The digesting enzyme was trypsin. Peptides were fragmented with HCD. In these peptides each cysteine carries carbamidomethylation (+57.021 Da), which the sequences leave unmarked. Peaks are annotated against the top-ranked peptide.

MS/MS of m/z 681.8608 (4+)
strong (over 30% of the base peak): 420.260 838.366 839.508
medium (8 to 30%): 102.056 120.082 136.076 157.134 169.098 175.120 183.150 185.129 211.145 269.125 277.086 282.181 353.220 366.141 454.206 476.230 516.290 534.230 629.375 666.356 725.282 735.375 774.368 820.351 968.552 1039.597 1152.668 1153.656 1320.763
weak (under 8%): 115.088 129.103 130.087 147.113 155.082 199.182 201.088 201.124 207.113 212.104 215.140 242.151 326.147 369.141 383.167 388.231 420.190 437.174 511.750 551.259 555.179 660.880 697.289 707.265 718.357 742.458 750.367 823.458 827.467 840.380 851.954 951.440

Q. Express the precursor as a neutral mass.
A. First m/z − 1.00728, then × 4: 2723.414 Da.

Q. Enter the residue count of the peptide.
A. Peptide length = 26 residues.

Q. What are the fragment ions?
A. 175.12 [y1]; 388.23 [y3]; 516.29 [y4]; 629.38 [y5]; 742.46 [y6]; 839.51 [y7]; 420.26 [y7^2]; 968.55 [y8]; 1039.60 [y9]; 1152.67 [y10]; 1320.76 [y12]; 660.88 [y12^2]; 823.46 [y16^2]; 851.95 [y17^2]; 277.09 [b2]; 555.18 [b4]; 725.28 [b6]; 838.37 [b7]; 951.44 [b8]; 707.27 [b6-H2O]; 774.37 [b7-CH4SO]; 820.35 [b7-H2O]; 697.29 [a6]; 155.08 [int(GP)]; 157.13 [int(IA-CO)]; 169.10 [int(PA)]; 183.15 [int(PL-CO)]; 185.13 [int(IA)]; 201.09 [int(AE)]; 211.15 [int(PL)]; 212.10 [int(NP)]; 242.15 [int(IQ)]; 269.13 [int(PGN)]; 282.18 [int(PAL)]; 326.15 [int(GPGN)]; 353.22 [int(PALA)]; 102.06 [immonium E]; 136.08 [immonium Y]

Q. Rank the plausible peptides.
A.
#1 M[Oxidation]EYDGILIAGGPGNPALAEPLIQNVR [99%]

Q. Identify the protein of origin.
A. Carbamoyl-phosphate synthase [ammonia], mitochondrial (CPS1, P31327), residues 254 to 279.

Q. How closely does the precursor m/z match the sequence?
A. By calculation the m/z is 681.8561, which means an error of +6.9 ppm.